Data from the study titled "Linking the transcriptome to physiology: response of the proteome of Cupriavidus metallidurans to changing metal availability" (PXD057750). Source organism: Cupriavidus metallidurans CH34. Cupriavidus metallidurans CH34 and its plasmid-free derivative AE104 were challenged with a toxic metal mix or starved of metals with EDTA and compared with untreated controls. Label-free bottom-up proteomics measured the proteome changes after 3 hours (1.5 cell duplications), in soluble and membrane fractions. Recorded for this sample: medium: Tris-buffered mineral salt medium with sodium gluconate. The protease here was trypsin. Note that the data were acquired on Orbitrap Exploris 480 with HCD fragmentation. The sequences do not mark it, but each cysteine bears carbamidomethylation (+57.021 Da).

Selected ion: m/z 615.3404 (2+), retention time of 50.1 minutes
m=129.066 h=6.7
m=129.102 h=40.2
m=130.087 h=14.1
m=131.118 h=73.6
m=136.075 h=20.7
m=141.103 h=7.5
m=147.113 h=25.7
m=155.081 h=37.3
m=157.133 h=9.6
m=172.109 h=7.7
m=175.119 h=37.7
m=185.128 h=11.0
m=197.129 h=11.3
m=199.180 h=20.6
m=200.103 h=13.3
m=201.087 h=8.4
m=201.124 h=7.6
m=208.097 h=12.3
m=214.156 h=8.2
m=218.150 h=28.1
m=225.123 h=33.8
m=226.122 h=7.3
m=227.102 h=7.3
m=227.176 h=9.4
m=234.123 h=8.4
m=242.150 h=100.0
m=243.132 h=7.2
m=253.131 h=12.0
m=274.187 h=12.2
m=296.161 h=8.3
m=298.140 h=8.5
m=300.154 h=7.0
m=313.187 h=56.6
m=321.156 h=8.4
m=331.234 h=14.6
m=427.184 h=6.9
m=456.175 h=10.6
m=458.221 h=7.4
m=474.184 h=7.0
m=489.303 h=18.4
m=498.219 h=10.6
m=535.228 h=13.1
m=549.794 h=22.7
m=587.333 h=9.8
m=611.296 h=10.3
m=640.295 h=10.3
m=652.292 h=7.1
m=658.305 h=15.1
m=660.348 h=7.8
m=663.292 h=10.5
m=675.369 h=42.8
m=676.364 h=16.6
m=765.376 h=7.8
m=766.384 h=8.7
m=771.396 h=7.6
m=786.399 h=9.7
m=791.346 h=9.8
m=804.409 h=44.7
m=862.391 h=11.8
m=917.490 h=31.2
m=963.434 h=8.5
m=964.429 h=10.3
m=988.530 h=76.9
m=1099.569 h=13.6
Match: IQALEGESAIAK (0.99)
PTMs: none
Error: -0.1 ppm
Share of listed intensity explained: 56%
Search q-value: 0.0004
From protein: Nucleoside diphosphate kinase (ndk, Q1LLI7)
Location: 74-85
Measured neutral mass: 1228.666 Da
Stretches of unproven order: I1-Q2, G6-E7, S8-A9
Identified fragments:
b2: 242.15
y10: 988.53
b3: 313.19
y8: 804.41
y7: 675.37
y1-H2O: 129.10
b2-NH3: 225.12
y9: 917.49
y2: 218.15
y1: 147.11
y11-H2O++: 549.79
y5: 489.30
y3: 331.23
y1-NH3: 130.09
y11-NH3: 1099.57
QA internal: 200.10
AL internal: 185.13
y8-H2O: 786.40
AL-CO internal: 157.13
b3-NH3: 296.16
a2: 214.16
QA-CO internal: 172.11
y2-NH3: 201.12
LE internal: 243.13
LEG internal: 300.15